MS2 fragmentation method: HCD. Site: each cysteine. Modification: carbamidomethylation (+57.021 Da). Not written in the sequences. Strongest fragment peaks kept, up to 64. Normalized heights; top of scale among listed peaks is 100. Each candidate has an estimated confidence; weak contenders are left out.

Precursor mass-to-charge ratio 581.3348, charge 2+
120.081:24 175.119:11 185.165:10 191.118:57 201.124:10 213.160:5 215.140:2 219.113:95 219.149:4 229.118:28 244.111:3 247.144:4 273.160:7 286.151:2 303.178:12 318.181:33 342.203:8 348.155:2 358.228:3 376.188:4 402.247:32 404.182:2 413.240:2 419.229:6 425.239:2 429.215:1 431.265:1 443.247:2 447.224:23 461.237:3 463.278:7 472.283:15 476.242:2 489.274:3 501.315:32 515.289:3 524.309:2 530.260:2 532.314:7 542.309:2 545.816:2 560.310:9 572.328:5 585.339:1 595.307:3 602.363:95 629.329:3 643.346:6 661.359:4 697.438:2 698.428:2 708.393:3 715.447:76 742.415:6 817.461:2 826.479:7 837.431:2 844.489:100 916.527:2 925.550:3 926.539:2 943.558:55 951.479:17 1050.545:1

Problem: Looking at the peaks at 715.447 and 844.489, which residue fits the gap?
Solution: Gap 129.042: glutamate (E), residue mass 129.043.

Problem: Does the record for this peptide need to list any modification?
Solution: The answer is no.

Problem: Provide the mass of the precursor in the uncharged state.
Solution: Subtract 1.00728 from the m/z and multiply the result by 2: 1160.655 Da.

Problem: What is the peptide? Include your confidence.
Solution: AFVELTVVQR [almost certain]

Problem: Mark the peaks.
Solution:
y1: 175.119
y2: 303.178
y3: 402.247
y4: 501.315
y5: 602.363
y6: 715.447
y6^2+: 358.228
y7: 844.489
y8: 943.558
y8^2+: 472.283
y9^2+: 545.816
b2: 219.113
b3: 318.181
b4: 447.224
b5: 560.310
b6: 661.359
y2-NH3: 286.151
y5-NH3: 585.339
y6-H2O: 697.438
y7-H2O: 826.479
y8-H2O: 925.550
y8-NH3: 926.539
y8-H2O^2+: 463.278
b4-H2O: 429.215
b6-H2O: 643.346
b7-H2O: 742.415
a2: 191.118
a4: 419.229
a5: 532.314
parent-H2O^2+: 572.328
int. TV: 201.124
int. LT: 215.140
int. FV-CO: 219.149
int. VE: 229.118
int. FV: 247.144
int. VEL: 342.203
int. FVE: 376.188
int. FVEL: 489.274
imm. F: 120.081

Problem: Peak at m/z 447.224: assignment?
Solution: Ion b4 is the peak at m/z 447.224: the first 4 residues (AFVE), charge 1+.

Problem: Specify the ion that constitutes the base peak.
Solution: m/z 844.489, ion y7, the last 7 residues (ELTVVQR), charge 1+.

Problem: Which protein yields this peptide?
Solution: Peroxisomal acyl-coenzyme A oxidase 3 (ACOX3, O15254), residues 561 to 570.